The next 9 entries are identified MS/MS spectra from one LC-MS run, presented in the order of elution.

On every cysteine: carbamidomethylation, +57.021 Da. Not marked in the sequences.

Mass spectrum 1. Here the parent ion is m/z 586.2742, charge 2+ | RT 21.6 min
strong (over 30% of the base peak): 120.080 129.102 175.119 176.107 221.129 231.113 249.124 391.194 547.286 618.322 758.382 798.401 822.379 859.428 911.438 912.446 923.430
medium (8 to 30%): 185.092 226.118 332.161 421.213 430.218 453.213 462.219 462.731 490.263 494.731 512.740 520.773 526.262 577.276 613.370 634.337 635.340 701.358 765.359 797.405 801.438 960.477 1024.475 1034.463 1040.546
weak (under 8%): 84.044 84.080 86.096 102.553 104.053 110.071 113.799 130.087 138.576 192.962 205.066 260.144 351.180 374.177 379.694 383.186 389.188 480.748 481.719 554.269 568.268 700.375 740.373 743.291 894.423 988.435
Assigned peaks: 175.12 y1, 391.19 y3, 490.26 y4, 547.29 y5, 618.32 y6, 765.36 y7, 383.19 y7^2, 822.38 y8, 923.43 y9, 462.22 y9^2, 1024.48 y10, 512.74 y10^2, 249.12 b2, 701.36 y7-64, 351.18 y7-64^2, 374.18 y7-18^2, 758.38 y8-64, 859.43 y9-64, 430.22 y9-64^2, 453.21 y9-18^2, 960.48 y10-64, 231.11 b2-18, 332.16 b3-18, 389.19 b4-18, 221.13 a2, 577.28 precursor-18^2, 205.07 internal-GM(ox), 104.05 imm. M, 120.08 imm. F
Peptide candidates:
1. FTTGM(ox)AGVTDR (high, 99%)

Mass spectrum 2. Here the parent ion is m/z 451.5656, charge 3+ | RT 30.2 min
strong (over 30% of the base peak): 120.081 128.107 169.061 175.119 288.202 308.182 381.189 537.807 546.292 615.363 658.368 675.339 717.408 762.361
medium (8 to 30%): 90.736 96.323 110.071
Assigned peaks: 175.12 y1, 288.20 y2, 546.29 y4, 675.34 y5, 762.36 y6, 381.19 b4, 110.07 imm. H
Peptide candidates:
1. VHGSPLSEEELR (high, 99%)

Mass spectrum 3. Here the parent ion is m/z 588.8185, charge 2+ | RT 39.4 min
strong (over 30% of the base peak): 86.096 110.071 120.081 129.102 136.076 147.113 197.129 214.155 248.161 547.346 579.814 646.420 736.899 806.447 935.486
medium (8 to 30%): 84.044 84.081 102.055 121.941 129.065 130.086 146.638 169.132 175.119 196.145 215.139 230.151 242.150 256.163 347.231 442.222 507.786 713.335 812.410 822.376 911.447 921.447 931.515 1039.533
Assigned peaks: 147.11 y1, 248.16 y2, 347.23 y3, 547.35 y5, 646.42 y6, 806.45 y7, 935.49 y8, 242.15 b2, 129.10 y1-18, 130.09 y1-17, 230.15 y2-18, 713.34 b6-18, 214.16 a2, 579.81 precursor-18^2, 84.04 imm. E-18, 84.08 imm. K-17, 86.10 imm. L/I, 102.06 imm. E
Peptide candidates:
1. QLECVTVVTK (high, 99%)

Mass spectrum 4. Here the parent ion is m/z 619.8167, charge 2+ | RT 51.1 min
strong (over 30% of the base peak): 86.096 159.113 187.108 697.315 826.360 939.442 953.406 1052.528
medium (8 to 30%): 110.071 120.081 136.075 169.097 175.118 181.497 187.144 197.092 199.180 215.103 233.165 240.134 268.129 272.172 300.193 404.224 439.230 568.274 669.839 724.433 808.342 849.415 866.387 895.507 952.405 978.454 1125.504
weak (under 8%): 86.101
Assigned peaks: 175.12 y1, 439.23 y3, 568.27 y4, 697.32 y5, 826.36 y6, 939.44 y7, 1052.53 y8, 187.11 b2, 300.19 b3, 808.34 y6-18, 169.10 b2-18, 159.11 a2, 86.10 imm. L/I, 136.08 imm. Y
Peptide candidates:
1. SVLLEEETYR (high, 99%)

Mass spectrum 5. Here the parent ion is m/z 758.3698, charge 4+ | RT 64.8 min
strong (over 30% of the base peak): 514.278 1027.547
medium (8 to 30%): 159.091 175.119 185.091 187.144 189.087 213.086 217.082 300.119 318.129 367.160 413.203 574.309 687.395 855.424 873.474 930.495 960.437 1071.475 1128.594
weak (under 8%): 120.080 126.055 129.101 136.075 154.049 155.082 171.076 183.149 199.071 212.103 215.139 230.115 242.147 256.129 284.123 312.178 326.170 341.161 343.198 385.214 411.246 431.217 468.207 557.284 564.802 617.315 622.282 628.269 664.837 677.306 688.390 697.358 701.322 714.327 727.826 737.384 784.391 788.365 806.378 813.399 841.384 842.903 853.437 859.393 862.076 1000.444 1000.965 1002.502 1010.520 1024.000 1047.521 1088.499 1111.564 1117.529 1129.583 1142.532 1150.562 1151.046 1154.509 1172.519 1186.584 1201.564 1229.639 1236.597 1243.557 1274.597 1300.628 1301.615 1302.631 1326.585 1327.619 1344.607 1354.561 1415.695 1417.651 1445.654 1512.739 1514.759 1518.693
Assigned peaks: 175.12 y1, 312.18 y2, 411.25 y3, 574.31 y4, 687.40 y5, 873.47 y6, 930.50 y7, 1027.55 y8, 514.28 y8^2, 1128.59 y9, 564.80 y9^2, 1229.64 y10, 1415.70 y12, 1150.56 y20^2, 1236.60 y22^2, 1300.63 y23^2, 217.08 b2, 318.13 b3, 431.22 b4, 1417.65 b13, 1518.69 b14, 557.28 y4-17, 1010.52 y8-17, 1111.56 y9-17, 199.07 b2-18, 300.12 b3-18, 413.20 b4-18, 714.33 b7-17, 1142.53 b11-17, 1301.62 b24-18^2, 189.09 a2, 155.08 internal-PG, 185.09 internal-PD-28, 187.14 internal-TL-28, 212.10 internal-QT-18, 213.09 internal-PD, 215.14 internal-TL, 230.12 internal-QT, 256.13 internal-TPG, 284.12 internal-PDA, 341.16 internal-PGW, 343.20 internal-TLQ, 136.08 imm. Y, 159.09 imm. W
Peptide candidates:
1. SETLQTASQGREETPDATTPGWLYVHR (high, 99%)

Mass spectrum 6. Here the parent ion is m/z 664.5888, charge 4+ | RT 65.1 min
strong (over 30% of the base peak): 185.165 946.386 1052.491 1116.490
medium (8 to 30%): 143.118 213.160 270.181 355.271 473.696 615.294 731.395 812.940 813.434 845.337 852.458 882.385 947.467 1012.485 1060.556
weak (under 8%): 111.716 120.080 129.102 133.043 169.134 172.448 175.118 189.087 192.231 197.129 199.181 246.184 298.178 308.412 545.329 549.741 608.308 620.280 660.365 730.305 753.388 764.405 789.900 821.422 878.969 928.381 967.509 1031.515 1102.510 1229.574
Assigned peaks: 246.18 y2, 545.33 y5, 660.37 y6, 731.40 y7, 947.47 y9, 1060.56 y10, 753.39 b7, 852.46 b8, 1012.49 b9, 129.10 y1-18, 813.43 y16-18^2, 133.04 imm. C(cam)
Peptide candidates:
1. KHLETSGVCPVTAQSLSEADLADVK (fairly high, 90%)

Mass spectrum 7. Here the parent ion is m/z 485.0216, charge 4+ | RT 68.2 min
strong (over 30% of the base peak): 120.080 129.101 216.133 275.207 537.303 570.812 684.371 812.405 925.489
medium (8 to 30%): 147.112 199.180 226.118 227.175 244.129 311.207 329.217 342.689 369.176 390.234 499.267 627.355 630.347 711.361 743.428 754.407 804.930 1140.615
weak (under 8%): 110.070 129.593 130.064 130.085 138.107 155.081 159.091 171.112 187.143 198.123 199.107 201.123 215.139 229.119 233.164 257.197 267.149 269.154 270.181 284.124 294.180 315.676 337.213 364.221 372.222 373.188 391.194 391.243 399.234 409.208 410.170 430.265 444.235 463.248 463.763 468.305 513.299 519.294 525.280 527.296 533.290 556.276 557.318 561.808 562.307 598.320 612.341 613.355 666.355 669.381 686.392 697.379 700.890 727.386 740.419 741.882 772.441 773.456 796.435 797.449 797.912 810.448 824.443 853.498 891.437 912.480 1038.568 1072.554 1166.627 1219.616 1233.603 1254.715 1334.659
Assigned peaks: 147.11 y1, 275.21 y2, 138.11 y2^2, 390.23 y3, 537.30 y4, 269.15 y4^2, 684.37 y5, 342.69 y5^2, 797.45 y6, 399.23 y6^2, 912.48 y7, 754.41 y12^2, 804.93 y13^2, 216.13 b2, 329.22 b3, 430.27 b4, 772.44 b6, 463.76 b8^2, 513.30 b9^2, 1140.62 b10, 570.81 b10^2, 627.36 b11^2, 700.89 b12^2, 129.10 y1-18, 130.09 y1-17, 257.20 y2-18, 129.59 y2-17^2, 372.22 y3-18, 519.29 y4-18, 666.36 y5-18, 198.12 b2-18, 199.11 b2-17, 311.21 b3-18, 561.81 b10-18^2, 155.08 internal-PG, 187.14 internal-IT-28, 201.12 internal-DI-28, 215.14 internal-IT, 229.12 internal-DI, 244.13 internal-DK, 369.18 internal-PGVD, 410.17 internal-FFD, 444.24 internal-TWR, 557.32 internal-ITWR, 120.08 imm. F, 159.09 imm. W, 562.31 b10-18^2+i
Peptide candidates:
1. SKITWRPGVDIFFDKK (high, 99%)

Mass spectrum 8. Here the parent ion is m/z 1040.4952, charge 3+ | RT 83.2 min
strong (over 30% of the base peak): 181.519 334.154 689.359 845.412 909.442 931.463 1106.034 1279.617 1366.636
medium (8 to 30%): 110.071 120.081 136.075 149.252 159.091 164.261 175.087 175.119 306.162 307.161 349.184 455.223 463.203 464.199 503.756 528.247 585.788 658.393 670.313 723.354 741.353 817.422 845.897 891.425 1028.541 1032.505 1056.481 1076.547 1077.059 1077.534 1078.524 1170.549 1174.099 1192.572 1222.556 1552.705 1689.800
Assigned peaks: 175.12 y1, 349.18 y3, 689.36 y7, 817.42 y8, 931.46 y9, 1078.52 y10, 1192.57 y11, 1279.62 y12, 1366.64 y13, 1552.71 y14, 1106.03 y20^2, 670.31 b9, 741.35 b10, 909.44 b12, 723.35 b10-18, 891.43 b12-18, 455.22 internal-PSAGAA, 120.08 imm. F, 136.08 imm. Y, 159.09 imm. W
Peptide candidates:
1. AGASPSAGAAPAPPTYSLWSSNFNQPATASSR (fairly high, 90%)

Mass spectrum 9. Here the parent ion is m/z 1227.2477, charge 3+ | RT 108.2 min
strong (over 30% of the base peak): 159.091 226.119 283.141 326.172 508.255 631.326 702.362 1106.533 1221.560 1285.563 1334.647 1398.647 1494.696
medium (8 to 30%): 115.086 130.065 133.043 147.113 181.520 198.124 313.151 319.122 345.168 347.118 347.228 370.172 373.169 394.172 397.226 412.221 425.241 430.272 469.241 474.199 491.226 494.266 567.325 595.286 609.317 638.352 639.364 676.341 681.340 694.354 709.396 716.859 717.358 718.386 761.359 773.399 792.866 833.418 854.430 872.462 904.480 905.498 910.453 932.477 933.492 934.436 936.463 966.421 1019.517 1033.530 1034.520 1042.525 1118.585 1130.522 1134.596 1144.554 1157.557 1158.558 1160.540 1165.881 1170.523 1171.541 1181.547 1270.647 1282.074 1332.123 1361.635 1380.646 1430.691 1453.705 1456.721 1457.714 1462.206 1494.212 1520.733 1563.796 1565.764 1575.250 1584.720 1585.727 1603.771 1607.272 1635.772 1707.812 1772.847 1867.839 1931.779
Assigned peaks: 147.11 y1, 347.23 y3, 494.27 y4, 631.33 y5, 702.36 y6, 773.40 y7, 936.46 y8, 1170.52 y10, 1285.56 y11, 1398.65 y12, 1584.72 y13, 792.87 y13^2, 412.22 b4, 469.24 b5, 694.35 b7, 904.48 b9, 1019.52 b10, 1118.59 b11, 1565.76 b16, 567.33 y5-64, 709.40 y7-64, 872.46 y8-64, 1106.53 y10-64, 1334.65 y12-64, 1380.65 y12-18, 1171.54 y20-18^2, 676.34 b7-18, 1221.56 precursor-17^3, 283.14 internal-PQG, 313.15 internal-SPQ, 326.17 internal-PLD, 370.17 internal-SPQG, 425.24 internal-PLDV, 508.26 internal-PQGPQ, 133.04 imm. C(cam), 159.09 imm. W, 1585.73 y13+i
Peptide candidates:
1. VSPQGPQPLDVTTTGSALCWWLDSM(ox)YAAHM(ox)SLK (high, 99%)

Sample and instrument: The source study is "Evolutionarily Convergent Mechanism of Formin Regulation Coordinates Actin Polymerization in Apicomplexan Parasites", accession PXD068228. Species of origin: Toxoplasma gondii ME49. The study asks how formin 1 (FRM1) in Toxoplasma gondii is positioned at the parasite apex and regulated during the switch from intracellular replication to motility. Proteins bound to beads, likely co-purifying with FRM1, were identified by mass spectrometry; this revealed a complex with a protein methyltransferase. Digested with trypsin. The spectra were recorded on Orbitrap Eclipse.